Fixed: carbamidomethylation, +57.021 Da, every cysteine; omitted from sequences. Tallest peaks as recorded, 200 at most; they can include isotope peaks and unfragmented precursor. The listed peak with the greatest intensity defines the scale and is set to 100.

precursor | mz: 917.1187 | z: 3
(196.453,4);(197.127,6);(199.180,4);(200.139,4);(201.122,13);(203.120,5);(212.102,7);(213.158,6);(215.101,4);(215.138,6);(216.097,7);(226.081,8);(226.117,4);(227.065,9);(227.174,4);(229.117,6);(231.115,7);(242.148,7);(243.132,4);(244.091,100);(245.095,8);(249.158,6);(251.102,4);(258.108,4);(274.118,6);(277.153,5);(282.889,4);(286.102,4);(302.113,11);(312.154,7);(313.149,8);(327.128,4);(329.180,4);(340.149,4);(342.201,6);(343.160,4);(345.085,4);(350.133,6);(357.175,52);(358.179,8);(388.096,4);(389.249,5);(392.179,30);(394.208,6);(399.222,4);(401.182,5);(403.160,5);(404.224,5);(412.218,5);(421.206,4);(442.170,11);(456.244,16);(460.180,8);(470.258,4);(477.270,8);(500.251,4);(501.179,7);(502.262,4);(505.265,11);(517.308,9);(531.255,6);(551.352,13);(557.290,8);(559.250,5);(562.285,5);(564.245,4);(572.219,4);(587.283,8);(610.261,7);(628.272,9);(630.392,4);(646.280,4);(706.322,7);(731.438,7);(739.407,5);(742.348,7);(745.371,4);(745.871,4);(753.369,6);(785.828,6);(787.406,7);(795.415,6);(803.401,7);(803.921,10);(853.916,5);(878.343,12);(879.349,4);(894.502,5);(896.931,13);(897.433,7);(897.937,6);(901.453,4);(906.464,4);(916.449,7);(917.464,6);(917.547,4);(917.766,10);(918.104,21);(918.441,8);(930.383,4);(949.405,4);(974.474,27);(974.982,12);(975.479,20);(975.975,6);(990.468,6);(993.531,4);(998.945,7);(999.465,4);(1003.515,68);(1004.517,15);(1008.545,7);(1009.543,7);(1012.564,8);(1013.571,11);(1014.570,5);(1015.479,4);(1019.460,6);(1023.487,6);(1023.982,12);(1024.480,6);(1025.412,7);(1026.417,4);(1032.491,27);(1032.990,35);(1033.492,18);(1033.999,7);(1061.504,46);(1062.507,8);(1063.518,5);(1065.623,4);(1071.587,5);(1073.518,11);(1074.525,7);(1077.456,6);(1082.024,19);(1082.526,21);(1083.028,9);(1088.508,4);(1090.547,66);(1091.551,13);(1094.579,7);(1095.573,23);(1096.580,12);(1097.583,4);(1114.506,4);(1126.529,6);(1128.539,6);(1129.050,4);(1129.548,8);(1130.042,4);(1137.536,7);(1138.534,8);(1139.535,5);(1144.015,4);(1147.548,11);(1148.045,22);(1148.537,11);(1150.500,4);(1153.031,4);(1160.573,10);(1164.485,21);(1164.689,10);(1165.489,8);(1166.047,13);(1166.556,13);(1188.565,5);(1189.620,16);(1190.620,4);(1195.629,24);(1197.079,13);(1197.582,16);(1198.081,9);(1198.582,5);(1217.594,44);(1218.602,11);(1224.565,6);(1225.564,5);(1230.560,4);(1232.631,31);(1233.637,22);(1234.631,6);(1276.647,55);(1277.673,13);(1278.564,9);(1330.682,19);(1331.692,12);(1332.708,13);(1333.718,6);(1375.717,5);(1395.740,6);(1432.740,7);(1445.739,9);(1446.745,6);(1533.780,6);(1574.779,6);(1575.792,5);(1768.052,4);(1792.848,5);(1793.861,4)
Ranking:
* DQIVMVN(deam)GVSMENVHSNYTIQTLR (probable)
Modifications: deamidation on N7 | Elemental formula: C116H189N33O40S2 | Calculated monoisotopic mass: 2748.3211 Da | From protein: Tight junction protein 3 (tjp3, A0A671U5G7) | Location: 92-115 | Order not shown by the fragments: D1-Q2, N7-V9, S10-M11, N13-V14, T22-R24
Annotation: 216.10 a2, 226.08 b2-H2O, 227.07 b2-NH3, 244.09 b2, 245.10 b2 M+1, 329.18 a3, 340.15 b3-NH3, 343.16 int. ENV, 357.18 b3, 358.18 b3 M+1, 389.25 y3, 403.16 int. MVN(deam)G, 456.24 b4, 517.31 y4, 587.28 b5, 630.39 y5, 731.44 y6, 894.50 y7, 896.93 y15 2+, 897.43 y15 2+ M+1, 897.94 y15 2+ M+2, 1008.55 y8, 1009.54 y8 M+1, 1023.49 y18-H2O 2+, 1023.98 y18-NH3 2+, 1024.48 y18-NH3 2+ M+1, 1032.49 y18 2+, 1032.99 y18 2+ M+1, 1033.49 y18 2+ M+2, 1034.00 y18 2+ M+3, 1073.52 y19-NH3 2+, 1082.02 y19 2+, 1082.53 y19 2+ M+1, 1083.03 y19 2+ M+2, 1095.57 y9, 1096.58 y9 M+1, 1097.58 y9 M+2, 1138.53 y20-H2O 2+, 1147.55 y20 2+, 1148.05 y20 2+ M+1, 1148.54 y20 2+ M+2, 1188.57 y21-NH3 2+, 1197.08 y21 2+, 1197.58 y21 2+ M+1, 1198.08 y21 2+ M+2, 1198.58 y21 2+ M+3, 1232.63 y10, 1233.64 y10 M+1, 1234.63 y10 M+2, 1445.74 y12, 1446.75 y12 M+1, 1574.78 y13, 1575.79 y13 M+1, 1792.85 y15, 1793.86 y15 M+1

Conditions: The sample material stems from Sparus aurata. Proteins were cut into peptides with trypsin. The mass spectrometer was Q Exactive.